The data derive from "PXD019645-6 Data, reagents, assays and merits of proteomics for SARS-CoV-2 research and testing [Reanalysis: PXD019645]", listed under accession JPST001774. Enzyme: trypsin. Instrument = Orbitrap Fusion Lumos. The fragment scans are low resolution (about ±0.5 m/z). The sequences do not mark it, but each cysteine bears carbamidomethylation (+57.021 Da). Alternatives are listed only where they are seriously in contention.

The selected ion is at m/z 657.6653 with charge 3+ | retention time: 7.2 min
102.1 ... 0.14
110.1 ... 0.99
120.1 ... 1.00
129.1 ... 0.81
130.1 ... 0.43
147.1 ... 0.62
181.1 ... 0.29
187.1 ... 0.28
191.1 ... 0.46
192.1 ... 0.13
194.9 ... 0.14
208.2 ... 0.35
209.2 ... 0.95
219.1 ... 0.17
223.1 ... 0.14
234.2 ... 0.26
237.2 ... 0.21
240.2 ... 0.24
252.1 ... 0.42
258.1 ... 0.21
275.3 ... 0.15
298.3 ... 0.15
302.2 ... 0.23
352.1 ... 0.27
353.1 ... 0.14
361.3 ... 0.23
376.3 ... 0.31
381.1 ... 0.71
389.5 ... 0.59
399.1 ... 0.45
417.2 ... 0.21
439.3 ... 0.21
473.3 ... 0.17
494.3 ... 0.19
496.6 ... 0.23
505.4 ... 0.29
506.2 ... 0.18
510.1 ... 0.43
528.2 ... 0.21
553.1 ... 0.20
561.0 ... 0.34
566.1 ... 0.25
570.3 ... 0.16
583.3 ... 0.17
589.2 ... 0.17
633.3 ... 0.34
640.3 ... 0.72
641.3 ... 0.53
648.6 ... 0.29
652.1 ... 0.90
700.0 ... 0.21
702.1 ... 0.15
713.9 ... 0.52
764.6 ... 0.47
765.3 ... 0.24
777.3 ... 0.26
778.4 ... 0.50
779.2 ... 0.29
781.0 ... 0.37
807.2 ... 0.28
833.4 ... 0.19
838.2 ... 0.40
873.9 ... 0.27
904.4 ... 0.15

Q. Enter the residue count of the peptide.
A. Number of residues: 17.

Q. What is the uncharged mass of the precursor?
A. The expression (m/z − 1.00728) × 3 evaluates to 1969.974 Da.

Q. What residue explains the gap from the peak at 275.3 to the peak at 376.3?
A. The distance between the peaks is 101.0, which fits the residue mass of threonine (T), 101.0.

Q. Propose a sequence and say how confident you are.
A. QPAFTIHVDEAEKETQK
Confidence: near certain, 99%

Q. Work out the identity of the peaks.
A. 147.1 (y1) | 275.3 (y2) | 376.3 (y3) | 633.3 (y5) | 833.4 (y7) | 417.2 (y7++) | 589.2 (y10++) | 713.9 (y12++) | 764.6 (y13++) | 510.1 (y13+++) | 838.2 (y14++) | 129.1 (y1-H2O) | 258.1 (y2-NH3) | 528.2 (b5-NH3) | 640.3 (b6-H2O) | 505.4 (y4 or b9++) | 110.1 (imm. H) | 120.1 (imm. F)

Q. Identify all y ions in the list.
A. y1, y2, y3, y5, y7, y10, y12, y13 and y14.

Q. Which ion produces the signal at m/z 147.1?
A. The ion at m/z 147.1 is y1, corresponding to the last residue (K), charge 1+.